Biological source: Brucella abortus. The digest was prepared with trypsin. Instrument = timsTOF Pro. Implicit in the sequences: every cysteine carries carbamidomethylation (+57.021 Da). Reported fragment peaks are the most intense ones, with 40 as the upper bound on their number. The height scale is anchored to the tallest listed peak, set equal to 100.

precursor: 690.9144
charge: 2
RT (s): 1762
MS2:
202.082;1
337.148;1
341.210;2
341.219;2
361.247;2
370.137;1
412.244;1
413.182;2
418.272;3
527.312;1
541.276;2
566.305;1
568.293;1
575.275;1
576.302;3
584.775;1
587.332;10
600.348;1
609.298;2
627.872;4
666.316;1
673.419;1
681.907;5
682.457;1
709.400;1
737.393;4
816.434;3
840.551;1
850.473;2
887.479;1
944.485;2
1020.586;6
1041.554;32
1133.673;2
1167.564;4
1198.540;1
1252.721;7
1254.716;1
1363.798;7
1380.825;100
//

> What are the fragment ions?
* 361.247 = y3 +ITK
* 418.272 = y4 +G
* 840.551 = y8
* 1252.721 = y13
* 541.276 = b6
* 737.393 = b8 +PV
* 850.473 = b9 +L
* 1020.586 = b11 +LG
* 1133.673 = b12 +I
* 709.400 = a8
* 681.907 = prec-H2O(2+)
* 1380.825 = prec

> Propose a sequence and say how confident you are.
KPGSGNPVLLGITK
Estimated confidence: very strong
Further peaks fit a co-eluting peptide: VLQPGAQTPMLAR/2 at m/z 691.38, with b3 341.219, y5 587.332, y8 887.479, y10 1041.554